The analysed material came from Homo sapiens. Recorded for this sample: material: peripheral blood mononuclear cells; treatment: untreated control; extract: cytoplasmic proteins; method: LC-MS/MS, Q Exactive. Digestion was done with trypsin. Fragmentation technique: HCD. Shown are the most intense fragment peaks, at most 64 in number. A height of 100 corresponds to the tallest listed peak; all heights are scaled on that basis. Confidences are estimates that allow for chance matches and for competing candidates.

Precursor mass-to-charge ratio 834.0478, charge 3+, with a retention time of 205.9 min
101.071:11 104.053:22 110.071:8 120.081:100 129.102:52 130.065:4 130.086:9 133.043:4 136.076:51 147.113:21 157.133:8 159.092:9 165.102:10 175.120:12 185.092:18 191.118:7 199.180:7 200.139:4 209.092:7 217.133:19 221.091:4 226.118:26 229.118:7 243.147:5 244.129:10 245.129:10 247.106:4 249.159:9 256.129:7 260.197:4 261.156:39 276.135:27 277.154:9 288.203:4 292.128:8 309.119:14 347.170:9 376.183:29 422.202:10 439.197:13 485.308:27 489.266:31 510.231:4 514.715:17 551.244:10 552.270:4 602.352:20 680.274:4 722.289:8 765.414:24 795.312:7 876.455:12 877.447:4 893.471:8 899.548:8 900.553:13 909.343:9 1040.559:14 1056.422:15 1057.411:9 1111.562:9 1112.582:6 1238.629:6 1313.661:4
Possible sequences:
- YGNKGC(cam)N(deam)GGFMTTAFQYIIDNK: good, 95%
PTMs: carbamidomethylation on C6 and deamidation on N7
Monoisotopic mass: 2499.1199 Da
Precursor error: +0.7 ppm
Intensity explained: 66%
From protein: Cathepsin S (CTSS, P25774)
Measured neutral mass: 2499.122 Da
Residues the ladder does not order: Y1-G2, N3-C6, A14-F15
Peak identities: Q immonium (101.071) | M immonium (104.053) | F immonium (120.081) | y(1)-18 (129.102) | y(1)-17 (130.086) | C(cam) immonium (133.043) | Y immonium (136.076) | y(1) (147.113) | b(2) (221.091) | internal ID (229.118) | y(2)-18 (243.147) | y(2)-17 (244.129) | internal YI-28 (249.159) | y(2) (261.156) | internal FQ (276.135) | internal YI (277.154) | internal QY (292.128) | internal AFQ (347.170) | y(3) (376.183) | internal FQY (439.197) | y(4) (489.266) | internal AFQY (510.231) | y(5) (602.352) | b(6) (680.274) | b(14)-17^2 (722.289) | y(6) (765.414) | b(7) (795.312) | y(7)-17 (876.455) | y(7) (893.471) | b(9) (909.343) | b(10) (1056.422) | y(9) (1111.562) | y(11) (1313.661)